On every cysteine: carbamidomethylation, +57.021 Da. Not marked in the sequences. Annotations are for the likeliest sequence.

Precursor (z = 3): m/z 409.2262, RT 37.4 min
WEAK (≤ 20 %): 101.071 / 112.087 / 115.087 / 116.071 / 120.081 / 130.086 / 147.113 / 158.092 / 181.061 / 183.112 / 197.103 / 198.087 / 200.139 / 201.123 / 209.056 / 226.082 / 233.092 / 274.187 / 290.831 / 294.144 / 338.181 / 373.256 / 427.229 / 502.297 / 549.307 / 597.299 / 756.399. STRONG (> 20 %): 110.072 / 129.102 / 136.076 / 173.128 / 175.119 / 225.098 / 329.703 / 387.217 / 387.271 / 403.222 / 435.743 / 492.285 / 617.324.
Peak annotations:
- y7^2, 435.743
- y1, 175.119
- y5^2, 329.703
- y6^2, 387.217
- y8^2, 492.285
- b2-H2O, 225.098
- y3, 387.271
- prec-H2O^3, 403.222
- y7-NH3^2, 427.229
- a1, 101.071
- y2, 274.187
- y4, 502.297
- y1-NH3, 158.092
- PDRDL internal, 597.299
- y9^2, 549.307
- b2-NH3, 226.082
- y6-NH3, 756.399
- imm(R-NH3), 112.087
- b3-H2O, 338.181
- y7^3, 290.831
Suggested sequence: QNLPDRDLVR
Certainty: very strong
PTMs: none; Calculated mass: 1224.6575 Da; Precursor error: -0.6 ppm; Explained intensity: 56%; Bond coverage: 9 of 9; Observed mass: 1224.657 Da; Order not shown by the fragments: none

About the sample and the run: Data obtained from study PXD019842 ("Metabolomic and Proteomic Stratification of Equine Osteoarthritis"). organism=Equus caballus. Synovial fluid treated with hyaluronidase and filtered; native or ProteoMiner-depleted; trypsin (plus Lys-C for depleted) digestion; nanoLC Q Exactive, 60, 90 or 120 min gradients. Sample details: material: synovial fluid; extract: ProteoMiner depleted. Protease used: trypsin. The data come from Q Exactive.